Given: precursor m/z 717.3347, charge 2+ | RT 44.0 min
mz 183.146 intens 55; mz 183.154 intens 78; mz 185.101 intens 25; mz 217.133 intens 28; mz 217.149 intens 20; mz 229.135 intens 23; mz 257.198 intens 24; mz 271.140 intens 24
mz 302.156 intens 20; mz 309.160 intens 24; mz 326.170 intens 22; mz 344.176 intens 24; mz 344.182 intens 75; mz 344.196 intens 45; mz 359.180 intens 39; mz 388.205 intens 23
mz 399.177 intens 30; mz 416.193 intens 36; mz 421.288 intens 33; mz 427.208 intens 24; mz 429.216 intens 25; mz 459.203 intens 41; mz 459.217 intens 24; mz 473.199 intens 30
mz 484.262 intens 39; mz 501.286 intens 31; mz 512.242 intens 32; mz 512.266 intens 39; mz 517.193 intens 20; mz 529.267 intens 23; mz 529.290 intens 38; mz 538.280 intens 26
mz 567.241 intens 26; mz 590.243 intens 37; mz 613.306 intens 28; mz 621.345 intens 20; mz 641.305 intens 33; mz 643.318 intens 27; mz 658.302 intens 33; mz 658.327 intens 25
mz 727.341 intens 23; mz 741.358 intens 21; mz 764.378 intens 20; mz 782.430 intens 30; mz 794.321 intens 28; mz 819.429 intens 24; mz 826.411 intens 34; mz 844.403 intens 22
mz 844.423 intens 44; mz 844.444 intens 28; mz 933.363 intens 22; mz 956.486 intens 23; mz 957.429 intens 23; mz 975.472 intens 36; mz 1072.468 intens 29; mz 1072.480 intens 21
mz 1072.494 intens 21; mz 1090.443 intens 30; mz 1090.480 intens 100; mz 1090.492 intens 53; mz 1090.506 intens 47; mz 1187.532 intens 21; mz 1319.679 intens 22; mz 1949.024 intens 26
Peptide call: GPFNIESVMDPID, probability 0.99
Formula: C63H96N14O22S | Mass error: +0.3 ppm | Cleavages seen: 7 of 12 | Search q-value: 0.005 | Residues whose order the peaks leave open: G1-N4, S7-V8, I12-D13
Peak labels:
mz 183.146 intens 55 unassigned; mz 183.154 intens 78 unassigned; mz 185.101 intens 25 unassigned; mz 217.133 intens 28 unassigned; mz 217.149 intens 20 unassigned; mz 229.135 intens 23 unassigned; mz 257.198 intens 24 unassigned; mz 271.140 intens 24 unassigned
mz 302.156 intens 20 unassigned; mz 309.160 intens 24 unassigned; mz 326.170 intens 22 y3-H2O; mz 344.176 intens 24 unassigned; mz 344.182 intens 75 y3; mz 344.196 intens 45 unassigned; mz 359.180 intens 39 unassigned; mz 388.205 intens 23 unassigned
mz 399.177 intens 30 unassigned; mz 416.193 intens 36 b4; mz 421.288 intens 33 unassigned; mz 427.208 intens 24 unassigned; mz 429.216 intens 25 unassigned; mz 459.203 intens 41 y4; mz 459.217 intens 24 unassigned; mz 473.199 intens 30 unassigned
mz 484.262 intens 39 unassigned; mz 501.286 intens 31 a5; mz 512.242 intens 32 b5-NH3; mz 512.266 intens 39 unassigned; mz 517.193 intens 20 unassigned; mz 529.267 intens 23 b5; mz 529.290 intens 38 unassigned; mz 538.280 intens 26 unassigned
mz 567.241 intens 26 unassigned; mz 590.243 intens 37 y5; mz 613.306 intens 28 unassigned; mz 621.345 intens 20 unassigned; mz 641.305 intens 33 b6-NH3; mz 643.318 intens 27 unassigned; mz 658.302 intens 33 unassigned; mz 658.327 intens 25 b6
mz 727.341 intens 23 b7-H2O; mz 741.358 intens 21 unassigned; mz 764.378 intens 20 unassigned; mz 782.430 intens 30 unassigned; mz 794.321 intens 28 unassigned; mz 819.429 intens 24 unassigned; mz 826.411 intens 34 b8-H2O; mz 844.403 intens 22 unassigned
mz 844.423 intens 44 b8; mz 844.444 intens 28 unassigned; mz 933.363 intens 22 unassigned; mz 956.486 intens 23 unassigned; mz 957.429 intens 23 unassigned; mz 975.472 intens 36 b9; mz 1072.468 intens 29 unassigned; mz 1072.480 intens 21 b10-H2O
mz 1072.494 intens 21 unassigned; mz 1090.443 intens 30 unassigned; mz 1090.480 intens 100 unassigned; mz 1090.492 intens 53 b10; mz 1090.506 intens 47 unassigned; mz 1187.532 intens 21 b11; mz 1319.679 intens 22 unassigned; mz 1949.024 intens 26 unassigned

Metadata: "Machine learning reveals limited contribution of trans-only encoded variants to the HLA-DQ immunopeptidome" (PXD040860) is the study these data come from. Source species: Homo sapiens. Sample conditions: run type: fraction series; strain: IHW09063; material: HLA-homozygous B lymphoblastoid cells; medium: RPMI with 15% fetal bovine serum and sodium pyruvate; extract: HLA-DQ-bound peptides (SPVL3 antibody affinity eluate); fraction: RP-HPLC fraction 26. Keep in mind that nobody digested this sample with a protease before measuring it. Acquisition instrument: TripleTOF 5600.